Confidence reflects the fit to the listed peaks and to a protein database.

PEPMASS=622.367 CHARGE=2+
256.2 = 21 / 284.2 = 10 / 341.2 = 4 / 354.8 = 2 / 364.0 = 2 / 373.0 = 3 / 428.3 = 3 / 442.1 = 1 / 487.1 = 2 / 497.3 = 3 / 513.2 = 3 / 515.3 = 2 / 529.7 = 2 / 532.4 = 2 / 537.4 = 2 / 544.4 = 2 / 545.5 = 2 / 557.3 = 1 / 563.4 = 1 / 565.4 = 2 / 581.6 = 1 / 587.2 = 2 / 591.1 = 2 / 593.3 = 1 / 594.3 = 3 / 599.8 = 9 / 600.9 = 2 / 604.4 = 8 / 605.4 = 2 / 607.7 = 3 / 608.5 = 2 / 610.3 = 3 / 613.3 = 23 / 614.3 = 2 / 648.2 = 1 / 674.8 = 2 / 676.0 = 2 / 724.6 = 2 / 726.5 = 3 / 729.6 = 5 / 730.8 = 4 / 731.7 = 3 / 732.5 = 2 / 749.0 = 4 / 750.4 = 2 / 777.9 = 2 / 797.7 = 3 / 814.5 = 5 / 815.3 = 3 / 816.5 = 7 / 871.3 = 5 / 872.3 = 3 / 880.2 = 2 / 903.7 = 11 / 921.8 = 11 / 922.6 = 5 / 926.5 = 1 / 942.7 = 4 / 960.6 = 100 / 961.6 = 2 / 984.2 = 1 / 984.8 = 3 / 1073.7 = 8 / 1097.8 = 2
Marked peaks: y9+ 960.6, p-H2O++ 613.3, a2+ 256.2, y8+ 903.7, b2+ 284.2, y10+ 1073.7, y7+ 816.5, b8+ 871.3, y6+ 729.6, y9-H2O+ 942.7, b3+ 341.2, b4+ 428.3, b5-H2O+ 497.3, b6-H2O+ 610.3, b8+ 13C 872.3, y9+ 13C 961.6, b10+ 1097.8
Candidate: (+57.02)-ILGSSLNELLK
Match confidence: 0.85
Other candidates: -
Mods: carbamidomethylation on the N-terminus
Elemental formula: C55H98N14O18
Explained intensity: 63%
Bond coverage: 7 of 10
Protein match: Global transcriptional regulator CodY (codY, A6QGF5)
Taxon: Staphylococcus aureus

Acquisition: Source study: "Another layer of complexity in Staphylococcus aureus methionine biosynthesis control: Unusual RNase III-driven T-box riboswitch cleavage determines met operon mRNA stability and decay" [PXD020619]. The sample material stems from Staphylococcus aureus subsp. aureus str. Newman. Sample details: strain: Newman; material: cells; medium: chemically defined medium without methionine; treatment: methionine addition after methionine deprivation; dose: 10 mM methionine; time: 240 min after methionine addition; method: Orbitrap Elite, label-free. Peptides were produced with trypsin as the protease. Precursor fragmentation: CID. Expect fragment mass errors of up to 0.5 m/z.